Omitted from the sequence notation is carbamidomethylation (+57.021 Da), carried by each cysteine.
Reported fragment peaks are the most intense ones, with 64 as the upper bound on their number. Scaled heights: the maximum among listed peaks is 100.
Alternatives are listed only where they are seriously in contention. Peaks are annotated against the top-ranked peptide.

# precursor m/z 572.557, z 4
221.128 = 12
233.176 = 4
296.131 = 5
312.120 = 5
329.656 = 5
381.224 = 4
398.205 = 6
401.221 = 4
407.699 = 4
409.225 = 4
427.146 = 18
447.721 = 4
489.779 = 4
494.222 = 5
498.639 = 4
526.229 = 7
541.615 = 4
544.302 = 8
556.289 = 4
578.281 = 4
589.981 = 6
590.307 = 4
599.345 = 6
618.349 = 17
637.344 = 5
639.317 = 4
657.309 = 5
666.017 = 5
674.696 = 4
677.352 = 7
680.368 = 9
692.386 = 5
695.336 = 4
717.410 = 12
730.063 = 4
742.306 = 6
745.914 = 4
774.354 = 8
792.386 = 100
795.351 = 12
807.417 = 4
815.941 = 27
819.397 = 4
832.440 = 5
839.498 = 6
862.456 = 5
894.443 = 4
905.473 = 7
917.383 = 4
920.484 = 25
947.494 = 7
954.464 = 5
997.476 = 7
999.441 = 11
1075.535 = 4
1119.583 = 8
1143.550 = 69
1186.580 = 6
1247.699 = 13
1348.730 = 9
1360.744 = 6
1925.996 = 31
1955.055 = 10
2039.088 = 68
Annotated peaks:
221.128 → a_2
398.205 → internal PGKD
401.221 → b_4-H2O
544.302 → y_15+++
589.981 → y_16+++
639.317 → b_6-H2O
680.368 → y_19+++
695.336 → y_6
792.386 → y_7
815.941 → y_15++
920.484 → y_8
1925.996 → y_18
2039.088 → y_19
Assignment: TFIGTHPGKDVTIKPGTFNEK
Estimated confidence: fairly confident
Mods: none
Molecular formula: C104H163N27O31
Explained intensity: 44%
Bonds covered: 7 of 20
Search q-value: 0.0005
Neutral mass: 2286.199 Da

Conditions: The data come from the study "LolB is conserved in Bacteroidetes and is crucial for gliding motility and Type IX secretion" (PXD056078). organism=Flavobacterium johnsoniae. Enzyme: trypsin. Instrument: timsTOF Pro.